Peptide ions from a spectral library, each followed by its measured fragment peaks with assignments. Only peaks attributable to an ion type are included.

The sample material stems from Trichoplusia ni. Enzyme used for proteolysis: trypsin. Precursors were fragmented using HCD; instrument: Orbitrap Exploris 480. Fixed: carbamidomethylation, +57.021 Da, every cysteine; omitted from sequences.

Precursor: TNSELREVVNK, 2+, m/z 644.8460
129.103	100	y1-H2O
130.087	28	y1-NH3
147.114	55	y1
188.104	9	a2
199.073	8	b2-NH3
216.099	38	b2
243.147	11	y2-H2O
244.131	33	y2-NH3
261.157	85	y2
303.132	5	b3
360.226	19	y3
415.706	9	b7++
459.296	5	y4
465.242	4	b8++
537.305	11	y9++
594.327	12	y10++
635.846	12	p-H2O++
636.338	23	p-NH3++
701.365	7	b6
727.415	5	y6-NH3
744.440	8	y6
802.408	8	a7
813.379	5	b7-NH3
830.405	34	b7
840.502	7	y7-NH3
857.526	13	y7
901.479	30	a8
912.446	9	b8-NH3
929.474	59	b8
969.539	7	y8-NH3
986.572	8	y8
1000.549	60	a9
1010.535	4	b9-H2O
1011.518	10	b9-NH3
1028.544	95	b9
1055.588	6	y9-H2O
1056.578	19	y9-NH3
1073.601	45	y9
1114.592	9	a10
1125.563	8	b10-NH3
1142.587	52	b10
1170.616	4	y10-NH3
ID confidence: 0.99

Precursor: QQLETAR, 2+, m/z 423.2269
158.094	9	y1-NH3
175.120	30	y1
215.141	5	int(LE-CO)
229.131	9	a2
239.115	22	b2-H2O
240.100	38	b2-NH3
243.136	6	int(LE)
246.158	17	y2
257.126	6	b2
330.179	7	y3-NH3
347.206	54	y3
350.196	5	y6-H2O++
352.201	6	b3-H2O
353.185	6	b3-NH3
414.225	93	p-H2O++
458.239	22	y4-H2O
476.250	68	y4
571.322	4	y5-H2O
589.334	100	y5
700.368	13	y6-NH3
717.396	10	y6
ID confidence: 0.90

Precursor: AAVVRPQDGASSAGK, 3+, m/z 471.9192
129.103	33	y1-H2O
130.087	12	y1-NH3
143.083	67	b2
143.119	24	int(AV-CO)
147.114	16	y1
171.114	11	int(AV)
186.126	13	y2-H2O
187.110	8	y2-NH3
204.136	68	y2
275.174	18	y3
355.249	11	int(VVR)
362.207	13	y4
449.240	15	y5
459.224	11	y10++
537.275	24	y11++
577.298	20	y7
586.808	100	y12++
627.832	8	y13-NH3++
636.343	68	y13++
671.861	21	y14++
672.366	21	y14++ isotope
692.329	8	y8
917.442	20	y10
ID confidence: 0.99

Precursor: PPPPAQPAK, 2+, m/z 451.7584
129.103	12	y1-H2O
130.087	8	y1-NH3
141.103	3	int(PA-CO)
147.114	15	y1
167.119	17	a2
169.098	3	int(PA)
195.114	21	b2
218.151	3	y2
266.151	2	int(PPA)
297.157	6	int(PAQ)
306.181	12	y6++
315.204	22	y3
354.707	61	y7++
363.204	3	int(PPPA)
394.210	24	int(PPAQ)
394.719	1	y8-NH3++
403.234	58	y8++
425.254	2	y4-H2O
426.236	3	y4-NH3
443.264	2	y4
460.257	5	b5
465.248	2	int(PAQPA)
491.264	15	int(PPPAQ)
514.300	4	y5
562.301	6	int(PPAQPA)
571.291	2	b6-NH3
588.317	19	b6
594.330	1	y6-NH3
611.354	47	y6
691.383	2	y7-NH3
708.408	100	y7
728.414	3	a8
756.408	3	b8
805.461	31	y8
ID confidence: 0.99